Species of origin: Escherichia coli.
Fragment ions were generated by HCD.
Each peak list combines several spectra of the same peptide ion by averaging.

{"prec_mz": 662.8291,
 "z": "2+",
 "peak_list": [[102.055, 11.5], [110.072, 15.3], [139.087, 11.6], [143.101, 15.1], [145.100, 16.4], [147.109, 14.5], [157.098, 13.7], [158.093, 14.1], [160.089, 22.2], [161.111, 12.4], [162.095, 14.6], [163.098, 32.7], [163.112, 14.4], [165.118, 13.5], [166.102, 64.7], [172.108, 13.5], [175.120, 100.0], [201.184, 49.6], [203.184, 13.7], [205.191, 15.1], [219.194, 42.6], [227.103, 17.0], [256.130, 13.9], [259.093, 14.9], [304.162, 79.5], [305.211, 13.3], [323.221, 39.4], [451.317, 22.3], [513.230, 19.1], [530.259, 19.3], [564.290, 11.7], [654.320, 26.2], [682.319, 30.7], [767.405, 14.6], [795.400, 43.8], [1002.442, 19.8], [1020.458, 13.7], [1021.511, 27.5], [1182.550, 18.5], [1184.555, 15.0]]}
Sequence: [+304.2054]-C[+39.9949]SFLPEER [99%]
Modifications: an iTRAQ 8-plex tag on the N-terminus and cyclised carbamidomethylation on C1
Organism: Escherichia coli
Residues whose order the peaks leave open: C1-F3, P5-E6
Fragment ions:
  175.120 y1+ +R
  304.162 y2+ +E
  530.259 y4+ +PE
  682.319 b3+ +[+304.2054]-C[+39.9949]SF
  795.400 b4+ +L
  158.093 y1-NH3+
  513.230 y4-NH3+
  767.405 a4+
  654.320 precursor-NH3++
  102.055 imm E
  305.211 whole tag